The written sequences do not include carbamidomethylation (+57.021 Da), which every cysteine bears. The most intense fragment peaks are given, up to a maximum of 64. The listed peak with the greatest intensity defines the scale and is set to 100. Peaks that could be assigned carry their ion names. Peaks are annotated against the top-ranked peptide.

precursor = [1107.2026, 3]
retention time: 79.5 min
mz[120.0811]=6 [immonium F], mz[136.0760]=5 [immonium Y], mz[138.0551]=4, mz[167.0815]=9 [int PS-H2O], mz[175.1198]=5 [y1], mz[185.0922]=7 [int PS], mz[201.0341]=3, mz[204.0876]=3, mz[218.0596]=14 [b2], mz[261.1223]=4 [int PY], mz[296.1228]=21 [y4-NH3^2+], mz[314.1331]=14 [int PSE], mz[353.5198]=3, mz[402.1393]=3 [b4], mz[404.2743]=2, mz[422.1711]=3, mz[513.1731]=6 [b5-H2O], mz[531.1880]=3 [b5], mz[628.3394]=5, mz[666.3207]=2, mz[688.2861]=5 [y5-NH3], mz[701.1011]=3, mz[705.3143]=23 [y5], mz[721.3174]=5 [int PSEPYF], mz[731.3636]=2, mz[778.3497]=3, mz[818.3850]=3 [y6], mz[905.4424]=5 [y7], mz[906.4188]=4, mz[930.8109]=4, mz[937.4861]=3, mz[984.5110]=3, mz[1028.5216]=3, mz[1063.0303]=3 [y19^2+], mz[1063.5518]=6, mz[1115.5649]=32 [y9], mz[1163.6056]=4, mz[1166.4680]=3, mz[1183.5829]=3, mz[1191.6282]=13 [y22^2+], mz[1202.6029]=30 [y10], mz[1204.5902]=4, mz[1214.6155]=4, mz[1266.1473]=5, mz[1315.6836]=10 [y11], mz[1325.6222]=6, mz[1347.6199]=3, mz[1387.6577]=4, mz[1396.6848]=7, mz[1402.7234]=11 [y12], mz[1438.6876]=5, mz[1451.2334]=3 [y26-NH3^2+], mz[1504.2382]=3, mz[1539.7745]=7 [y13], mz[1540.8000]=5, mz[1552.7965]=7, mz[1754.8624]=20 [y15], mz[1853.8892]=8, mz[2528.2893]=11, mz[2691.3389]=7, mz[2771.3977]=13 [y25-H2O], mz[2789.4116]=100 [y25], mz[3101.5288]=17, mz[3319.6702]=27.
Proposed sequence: GCPSEPYFGSLSALVSQHSISPISLPCCLR
Est. probability: 0.99
Alternative assignments: nothing close
Modified residues: only the fixed ones; Formula: C144H227N39O45S3; Calculated monoisotopic mass: 3318.5835 Da; Mass error: +0.7 ppm; Share of listed intensity explained: 67%; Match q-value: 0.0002; Organism: Homo sapiens; Observed mass: 3318.586 Da

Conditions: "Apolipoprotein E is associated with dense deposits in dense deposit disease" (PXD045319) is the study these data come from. Organism(s): Homo sapiens. Sample conditions: material: laser-microdissected glomeruli (FFPE kidney biopsy). The sample was digested using trypsin.